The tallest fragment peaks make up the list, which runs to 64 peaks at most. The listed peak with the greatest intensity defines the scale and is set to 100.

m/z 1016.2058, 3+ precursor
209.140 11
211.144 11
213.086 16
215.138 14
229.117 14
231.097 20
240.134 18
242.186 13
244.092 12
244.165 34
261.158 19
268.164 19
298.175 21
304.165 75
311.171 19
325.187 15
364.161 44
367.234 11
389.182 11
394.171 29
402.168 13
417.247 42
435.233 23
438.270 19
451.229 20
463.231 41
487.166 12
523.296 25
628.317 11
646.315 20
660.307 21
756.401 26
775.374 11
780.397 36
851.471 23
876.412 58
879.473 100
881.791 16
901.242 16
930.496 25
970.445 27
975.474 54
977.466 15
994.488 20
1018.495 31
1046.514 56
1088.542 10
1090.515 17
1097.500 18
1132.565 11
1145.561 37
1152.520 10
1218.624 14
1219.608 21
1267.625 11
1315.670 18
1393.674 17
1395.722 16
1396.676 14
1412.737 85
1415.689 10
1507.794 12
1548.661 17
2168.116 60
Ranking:
  FGVLPEHVPTVGC[Carbamidomethyl]LKPGIVAVTENDGNVK: 90%
Modifications: carbamidomethylation on C13 | Theoretical neutral mass: 3045.5957 Da | Precursor error: -0.1 ppm | Bonds covered: 12 of 28 | Order not fixed by the main ion series: F1-V3, P5-H7, P9-C13, L14-K15, G17-I18, T22-E23, N24-K29
Assignments: 879.473 -> b8, 1412.737 -> y14, 304.165 -> b3, 2168.116 -> y21, 876.412 -> y8, 1046.514 -> y10, 975.474 -> y9, 364.161 -> int. PEH, 417.247 -> b4, 463.231 -> int. PEHV, 1145.561 -> y11, 780.397 -> b7, 851.471 -> a8, 435.233 -> int. HVPT, 298.175 -> int. VPT, 646.315 -> y6, 231.097 -> int. TE, 268.164 -> int. PGI, 438.270 -> int. PGIVA, 1315.670 -> y13, 1393.674 -> b13, 1395.722 -> y14-NH3, 213.086 -> int. TE-H2O, 242.186 -> int. LK, 244.092 -> int. EN, 211.144 -> int. LP, 628.317 -> y6-H2O, 367.234 -> int. GVLP

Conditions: Sampled organism(s): Schistosoma mansoni. Conditions of this sample: material: male head; time: adult, 45 days after mouse infection; sex: male. The peptides result from digestion with trypsin.